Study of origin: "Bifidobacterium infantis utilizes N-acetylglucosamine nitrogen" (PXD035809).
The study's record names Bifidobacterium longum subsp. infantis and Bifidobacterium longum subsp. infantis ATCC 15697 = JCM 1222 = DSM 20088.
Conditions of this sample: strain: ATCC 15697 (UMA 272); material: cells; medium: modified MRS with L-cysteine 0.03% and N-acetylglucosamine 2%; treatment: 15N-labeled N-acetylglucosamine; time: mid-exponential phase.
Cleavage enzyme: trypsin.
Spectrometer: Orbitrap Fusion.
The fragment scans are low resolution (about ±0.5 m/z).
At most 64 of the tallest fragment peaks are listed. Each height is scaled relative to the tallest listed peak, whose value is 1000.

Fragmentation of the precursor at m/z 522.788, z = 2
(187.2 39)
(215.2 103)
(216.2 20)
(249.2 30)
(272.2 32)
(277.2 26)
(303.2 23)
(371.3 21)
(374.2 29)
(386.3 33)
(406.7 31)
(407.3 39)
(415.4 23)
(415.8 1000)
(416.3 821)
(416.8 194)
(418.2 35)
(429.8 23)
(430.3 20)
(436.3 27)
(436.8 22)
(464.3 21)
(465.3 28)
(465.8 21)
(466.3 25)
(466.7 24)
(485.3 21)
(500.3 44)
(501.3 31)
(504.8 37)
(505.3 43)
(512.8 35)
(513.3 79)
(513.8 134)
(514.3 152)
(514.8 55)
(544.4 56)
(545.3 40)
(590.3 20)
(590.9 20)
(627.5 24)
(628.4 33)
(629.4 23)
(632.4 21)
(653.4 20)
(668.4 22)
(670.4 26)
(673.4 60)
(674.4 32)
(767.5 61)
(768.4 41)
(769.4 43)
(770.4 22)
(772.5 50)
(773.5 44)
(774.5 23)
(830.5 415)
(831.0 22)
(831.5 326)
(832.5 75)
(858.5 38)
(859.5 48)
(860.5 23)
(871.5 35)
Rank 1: ITPTTLADGR, 0.90
Molecular formula: C44H77N13O16
Backbone bonds with an ion: 3 of 9
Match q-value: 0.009
Protein's organism: Bifidobacterium longum
Order taken from the database: I1-T2, P3-T4, T5-L6, A7-R10
Matched peaks:
- 418.2: y4
- 632.4: y6
- 830.5: y8
- 415.8: y8^2
- 215.2: b2
- 627.5: b6
- 513.3: y5-18
- 187.2: a2
- 513.8: prec-18^2